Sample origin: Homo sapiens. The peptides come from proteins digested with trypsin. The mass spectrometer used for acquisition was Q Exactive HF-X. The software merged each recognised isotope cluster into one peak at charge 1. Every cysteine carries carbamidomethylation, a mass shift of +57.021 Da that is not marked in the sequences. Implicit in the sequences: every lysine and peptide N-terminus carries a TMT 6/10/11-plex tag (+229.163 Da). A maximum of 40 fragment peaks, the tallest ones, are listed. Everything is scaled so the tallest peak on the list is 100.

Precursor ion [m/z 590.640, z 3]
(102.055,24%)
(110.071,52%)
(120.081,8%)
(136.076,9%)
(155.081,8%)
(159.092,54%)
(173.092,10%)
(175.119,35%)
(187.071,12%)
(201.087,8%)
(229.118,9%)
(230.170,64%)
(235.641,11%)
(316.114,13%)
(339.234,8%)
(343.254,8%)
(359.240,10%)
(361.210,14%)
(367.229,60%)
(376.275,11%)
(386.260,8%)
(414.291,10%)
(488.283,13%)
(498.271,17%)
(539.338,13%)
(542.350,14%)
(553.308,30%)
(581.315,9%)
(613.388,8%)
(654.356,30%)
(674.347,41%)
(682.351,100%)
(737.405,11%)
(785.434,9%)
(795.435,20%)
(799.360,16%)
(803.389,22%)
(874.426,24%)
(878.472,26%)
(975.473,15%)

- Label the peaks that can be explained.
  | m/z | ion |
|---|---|
| 175.119 | y1 |
| 359.240 | y3 |
| 488.283 | y4 |
| 674.347 | y6 |
| 803.389 | y7 |
| 874.426 | y8 |
| 975.473 | y9 |
| 367.229 | b1 |
| 553.308 | b2 |
| 682.351 | b3 |
| 795.435 | b4 |
| 235.641 | y4-H2O^2 |
| 878.472 | b5-H2O |
| 339.234 | a1 |
| 654.356 | a3 |
| 155.081 | int. TA-H2O |
| 173.092 | int. TA |
| 187.071 | int. EG |
| 201.087 | int. AE |
| 316.114 | int. EGE |
| 102.055 | E immonium |
| 110.071 | H immonium |
| 159.092 | W immonium |
| 230.170 | tag ion |

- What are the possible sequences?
  * HWELTAEGEEIAR (prob. 99%)

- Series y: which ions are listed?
  y1, y3, y4, y6, y7, y8 and y9.

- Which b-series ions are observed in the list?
  b1, b2, b3 and b4.